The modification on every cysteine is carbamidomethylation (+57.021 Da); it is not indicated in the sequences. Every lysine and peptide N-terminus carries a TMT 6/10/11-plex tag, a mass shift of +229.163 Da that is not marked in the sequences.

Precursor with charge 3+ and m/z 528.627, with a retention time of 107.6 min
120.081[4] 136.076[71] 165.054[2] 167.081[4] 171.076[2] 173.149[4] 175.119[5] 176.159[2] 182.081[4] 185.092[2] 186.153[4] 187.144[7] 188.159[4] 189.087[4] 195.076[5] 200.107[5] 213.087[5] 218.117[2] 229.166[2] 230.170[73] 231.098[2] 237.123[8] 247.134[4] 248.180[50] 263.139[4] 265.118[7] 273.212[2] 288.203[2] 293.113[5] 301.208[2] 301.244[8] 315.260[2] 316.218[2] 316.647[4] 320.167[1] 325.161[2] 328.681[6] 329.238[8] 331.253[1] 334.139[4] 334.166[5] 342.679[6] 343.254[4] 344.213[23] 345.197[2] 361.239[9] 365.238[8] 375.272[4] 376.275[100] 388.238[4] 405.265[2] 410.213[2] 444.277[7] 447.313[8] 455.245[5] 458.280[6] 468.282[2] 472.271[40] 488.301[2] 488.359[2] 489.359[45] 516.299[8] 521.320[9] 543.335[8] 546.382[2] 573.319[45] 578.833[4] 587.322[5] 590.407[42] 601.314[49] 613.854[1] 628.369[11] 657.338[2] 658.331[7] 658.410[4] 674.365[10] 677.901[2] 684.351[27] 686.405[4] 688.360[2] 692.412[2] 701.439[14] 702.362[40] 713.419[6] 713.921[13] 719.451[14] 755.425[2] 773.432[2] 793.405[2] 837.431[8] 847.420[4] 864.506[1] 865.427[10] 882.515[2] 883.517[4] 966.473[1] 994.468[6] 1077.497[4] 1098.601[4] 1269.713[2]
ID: NQETYETLK, almost certain, 99%
Modified residues: only the fixed ones
Calculated mass: 1582.8608 Da
Explained intensity: 67%
Backbone bonds with an ion: 8 of 8
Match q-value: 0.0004
Protein match: High affinity immunoglobulin epsilon receptor subunit gamma (FCER1G, P30273)
Species: Homo sapiens
Neutral mass: 1582.859 Da
Fragment matches: 136.076 is Y immonium | 213.087 is int. ET-H2O | 230.170 is intact tag | 231.098 is int. ET | 237.123 is int. TY-CO | 265.118 is int. TY | 293.113 is int. YE | 316.218 is a1 | 344.213 is b1 | 376.275 is y1 | 444.277 is a2 | 455.245 is b2-NH3 | 472.271 is b2 | 489.359 is y2 | 573.319 is a3 | 590.407 is y3 | 601.314 is b3 | 674.365 is a4 | 684.351 is b4-H2O | 701.439 is y4-H2O | 702.362 is b4 | 719.451 is y4 | 837.431 is a5 | 847.420 is b5-H2O | 864.506 is y5-H2O | 865.427 is b5 | 882.515 is y5 | 966.473 is a6 | 994.468 is b6 | 1077.497 is b7-H2O

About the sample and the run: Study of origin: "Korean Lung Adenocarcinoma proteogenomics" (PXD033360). The sample material stems from Homo sapiens. Sample details: material: lung tissue; clinical group: never-smoker lung adenocarcinoma without EGFR or ALK alteration; extract: tryptic peptides, high-pH reversed-phase fraction, global proteome; fraction: 3. The proteins underwent trypsin digestion. Fragmentation was carried out by HCD, with Q Exactive as the instrument.